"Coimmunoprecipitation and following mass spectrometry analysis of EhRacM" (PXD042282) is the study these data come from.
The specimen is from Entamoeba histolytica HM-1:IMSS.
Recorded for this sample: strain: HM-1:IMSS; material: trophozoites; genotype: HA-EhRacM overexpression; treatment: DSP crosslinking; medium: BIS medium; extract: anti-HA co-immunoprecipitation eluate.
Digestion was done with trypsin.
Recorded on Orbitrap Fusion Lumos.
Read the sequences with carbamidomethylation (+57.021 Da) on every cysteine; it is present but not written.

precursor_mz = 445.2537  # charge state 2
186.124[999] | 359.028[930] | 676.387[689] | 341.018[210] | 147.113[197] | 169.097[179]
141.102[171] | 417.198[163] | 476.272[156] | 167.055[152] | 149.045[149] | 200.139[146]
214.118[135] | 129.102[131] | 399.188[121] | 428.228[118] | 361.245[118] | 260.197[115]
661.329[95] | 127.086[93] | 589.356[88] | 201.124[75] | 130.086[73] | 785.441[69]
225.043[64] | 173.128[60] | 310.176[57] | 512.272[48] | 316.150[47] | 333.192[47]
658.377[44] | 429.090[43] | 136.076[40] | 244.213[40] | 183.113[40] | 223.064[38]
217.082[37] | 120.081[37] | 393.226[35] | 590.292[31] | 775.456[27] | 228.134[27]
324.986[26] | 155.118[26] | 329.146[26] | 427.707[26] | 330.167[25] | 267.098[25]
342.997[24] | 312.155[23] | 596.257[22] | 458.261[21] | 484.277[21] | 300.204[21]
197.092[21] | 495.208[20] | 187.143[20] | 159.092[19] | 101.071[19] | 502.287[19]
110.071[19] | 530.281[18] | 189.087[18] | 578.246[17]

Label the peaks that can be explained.
147.113  y1
260.197  y2
361.245  y3
476.272  y4
589.356  y5
676.387  y6
775.456  y7
214.118  b2
129.102  y1-H2O
130.086  y1-NH3
458.261  y4-H2O
658.377  y6-H2O
197.092  b2-NH3
186.124  a2
173.128  int SI-CO
183.113  int SI-H2O
189.087  int DT-CO
201.124  int SI
217.082  int DT
312.155  int IDT-H2O
316.150  int SID
330.167  int IDT
417.198  int SIDT

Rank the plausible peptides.
NVSIDTIK, secure